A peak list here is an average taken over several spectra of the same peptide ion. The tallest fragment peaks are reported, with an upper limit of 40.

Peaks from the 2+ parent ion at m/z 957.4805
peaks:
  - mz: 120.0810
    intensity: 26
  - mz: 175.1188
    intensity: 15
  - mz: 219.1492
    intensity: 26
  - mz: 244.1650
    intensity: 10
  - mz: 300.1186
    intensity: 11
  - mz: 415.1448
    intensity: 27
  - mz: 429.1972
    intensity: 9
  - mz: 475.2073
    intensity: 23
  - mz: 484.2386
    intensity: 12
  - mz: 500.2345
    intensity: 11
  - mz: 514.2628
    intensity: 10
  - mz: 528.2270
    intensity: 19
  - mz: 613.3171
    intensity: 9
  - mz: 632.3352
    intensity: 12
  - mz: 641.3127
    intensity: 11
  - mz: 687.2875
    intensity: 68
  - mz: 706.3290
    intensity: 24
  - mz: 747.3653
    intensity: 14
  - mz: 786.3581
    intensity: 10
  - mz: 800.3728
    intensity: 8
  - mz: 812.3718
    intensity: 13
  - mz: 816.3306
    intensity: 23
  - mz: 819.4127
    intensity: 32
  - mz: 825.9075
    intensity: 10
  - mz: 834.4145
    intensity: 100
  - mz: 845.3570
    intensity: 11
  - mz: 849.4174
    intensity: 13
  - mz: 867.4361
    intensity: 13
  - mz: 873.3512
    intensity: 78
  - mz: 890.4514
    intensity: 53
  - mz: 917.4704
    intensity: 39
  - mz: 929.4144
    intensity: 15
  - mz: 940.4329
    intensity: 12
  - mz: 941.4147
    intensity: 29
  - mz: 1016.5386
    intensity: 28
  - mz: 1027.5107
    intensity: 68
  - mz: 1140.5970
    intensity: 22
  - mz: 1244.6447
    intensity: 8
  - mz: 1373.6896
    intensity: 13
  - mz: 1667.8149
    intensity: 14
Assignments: 834.4145 = y15^2 | 1027.5107 = y9 | 890.4514 = y8 | 819.4127 = y7 | 415.1448 = int(PSDD) | 219.1492 = a2 | 120.0810 = imm F | 706.3290 = y6 | 1140.5970 = y10 | 528.2270 = int(PSDDL) | 175.1188 = y1 | 1667.8149 = y15 | 641.3127 = int(PSDDLL) | 300.1186 = int(PSD) | 825.9075 = y15-NH3^2 | 514.2628 = y9^2
Potential peptides:
* FVPSDDLLHAIC(+57.02)TAAQR: highly likely
Mods: carbamidomethylation on C12
Monoisotopic mass: 1912.9465 Da
Explained intensity: 49%
Bond coverage: 7 of 16
From protein: Cardiolipin synthase A (clsA, P0A6H8)
Order taken from the database: F1-V2, P3-L7, C12-Q16

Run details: Organism of origin: Escherichia coli. The fragmentation method was HCD.